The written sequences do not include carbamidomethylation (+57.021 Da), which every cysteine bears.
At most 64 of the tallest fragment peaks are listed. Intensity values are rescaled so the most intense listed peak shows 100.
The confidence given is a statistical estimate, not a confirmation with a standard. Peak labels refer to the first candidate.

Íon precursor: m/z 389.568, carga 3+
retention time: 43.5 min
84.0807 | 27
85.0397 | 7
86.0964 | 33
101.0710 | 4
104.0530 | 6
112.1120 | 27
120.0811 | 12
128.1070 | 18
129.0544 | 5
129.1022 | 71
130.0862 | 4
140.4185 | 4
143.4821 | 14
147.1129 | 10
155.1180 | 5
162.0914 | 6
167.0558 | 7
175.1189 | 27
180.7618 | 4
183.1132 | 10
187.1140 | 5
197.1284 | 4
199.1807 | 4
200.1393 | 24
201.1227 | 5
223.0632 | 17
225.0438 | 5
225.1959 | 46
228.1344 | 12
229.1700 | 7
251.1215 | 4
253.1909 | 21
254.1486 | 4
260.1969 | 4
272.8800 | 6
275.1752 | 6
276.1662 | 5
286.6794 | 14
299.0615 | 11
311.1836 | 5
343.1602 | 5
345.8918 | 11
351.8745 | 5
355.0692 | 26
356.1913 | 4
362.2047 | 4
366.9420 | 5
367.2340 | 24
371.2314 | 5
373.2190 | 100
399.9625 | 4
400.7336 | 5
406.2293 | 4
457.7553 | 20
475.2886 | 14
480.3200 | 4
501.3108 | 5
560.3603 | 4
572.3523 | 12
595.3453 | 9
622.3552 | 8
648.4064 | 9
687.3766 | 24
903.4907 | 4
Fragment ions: 175.1189 y1 +R | 276.1662 y2 +T | 373.2190 y3 +P | 187.1140 y3^2 | 501.3108 y4 +K | 572.3523 y5 +A | 286.6794 y5^2 | 687.3766 y6 +D | 400.7336 y7^2 +L | 457.7553 y8^2 +N | 253.1909 b2 +[+26.0157]-LL | 367.2340 b3 +N | 480.3200 b4 +L | 595.3453 b5 +D | 356.1913 y3-17 | 112.1120 a1 | 225.1959 a2 | 200.1393 internal AK | 228.1344 internal LN | 343.1602 internal NLD | 84.0807 imm(K-17) | 86.0964 imm(L/I)
Assignment: [+26.0157]-LLNLDAKPTR [85%] or other [15%]
Modified residues: an acetaldehyde adduct on the N-terminus
Monoisotopic mass: 1165.6819 Da
Explained intensity: 55%
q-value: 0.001
Observed mass: 1165.682 Da

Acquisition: Proteolytic enzyme: trypsin. The instrument used was Orbitrap Ascend.